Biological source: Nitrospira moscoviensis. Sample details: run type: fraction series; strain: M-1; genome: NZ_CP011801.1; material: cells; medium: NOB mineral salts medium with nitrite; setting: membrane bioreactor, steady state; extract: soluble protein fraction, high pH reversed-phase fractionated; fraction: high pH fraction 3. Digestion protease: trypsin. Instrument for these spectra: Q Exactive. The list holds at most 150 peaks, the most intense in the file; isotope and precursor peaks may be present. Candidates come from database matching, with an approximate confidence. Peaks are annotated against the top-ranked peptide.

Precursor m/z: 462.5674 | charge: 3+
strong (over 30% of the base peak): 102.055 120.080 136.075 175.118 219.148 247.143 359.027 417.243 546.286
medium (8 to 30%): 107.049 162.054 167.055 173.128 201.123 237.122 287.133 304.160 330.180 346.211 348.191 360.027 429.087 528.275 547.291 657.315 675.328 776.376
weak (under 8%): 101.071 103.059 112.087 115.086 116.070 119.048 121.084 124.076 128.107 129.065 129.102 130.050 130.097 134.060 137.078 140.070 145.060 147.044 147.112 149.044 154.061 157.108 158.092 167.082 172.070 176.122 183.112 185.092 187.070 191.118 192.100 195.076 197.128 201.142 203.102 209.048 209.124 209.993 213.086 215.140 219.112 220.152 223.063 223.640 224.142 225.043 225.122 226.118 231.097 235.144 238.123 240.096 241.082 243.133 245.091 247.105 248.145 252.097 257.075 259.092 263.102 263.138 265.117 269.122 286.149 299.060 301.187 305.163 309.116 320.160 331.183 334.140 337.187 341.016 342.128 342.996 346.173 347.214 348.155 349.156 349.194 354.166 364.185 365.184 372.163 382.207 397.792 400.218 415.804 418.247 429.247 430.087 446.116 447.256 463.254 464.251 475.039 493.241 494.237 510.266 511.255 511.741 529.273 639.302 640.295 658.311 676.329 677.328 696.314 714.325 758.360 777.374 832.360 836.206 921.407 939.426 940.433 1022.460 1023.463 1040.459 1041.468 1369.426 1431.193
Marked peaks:
y1 175.118
y2 304.160
y3 417.243
y3^2 209.124
y4 546.286
y5 675.328
y6 776.376
b2 247.143
b3 346.211
b4 447.256
y1-H2O 157.108
y1-NH3 158.092
y2-H2O 286.149
y2-NH3 287.133
y3-NH3 400.218
y4-H2O 528.275
y5-H2O 657.315
y6-H2O 758.360
y8-H2O^2 511.741
b4-H2O 429.247
a2 219.148
int. VT-CO 173.128
int. VT-H2O 183.112
int. VT 201.123
int. TE-CO 203.102
int. TE-H2O 213.086
int. EL-CO 215.140
int. EL-H2O 225.122
int. TE 231.097
int. TY-CO 237.122
int. EE-H2O 241.082
int. EL 243.133
int. TY-H2O 247.105
int. EE 259.092
int. TY 265.117
int. FVT-H2O 330.180
int. VTY-H2O 346.173
int. FVT 348.191
int. VTY 364.185
int. FVTY 511.255
immonium E 102.055
immonium R-NH3 112.087
immonium F 120.080
immonium Y 136.075
immonium E+i 103.059
immonium F+i 121.084
immonium Y+i 137.078
y1+i 176.122
a2+i 220.152
int. TY-CO+i 238.123
b2+i 248.145
y2+i 305.163
int. FVT-H2O+i 331.183
b3+i 347.214
int. FVT+i 349.194
y3+i 418.247
y4+i 547.291
y5+i 676.329
y5+2i 677.328
y6+i 777.374
Match: VFVTYTEELER (secure)
Mods: none
Share of listed intensity explained: 64%
Cleavages seen: 9 of 10
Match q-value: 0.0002
Protein: Co-chaperonin GroES (groS, A0A0K2GAU8)
Position in protein: 22-32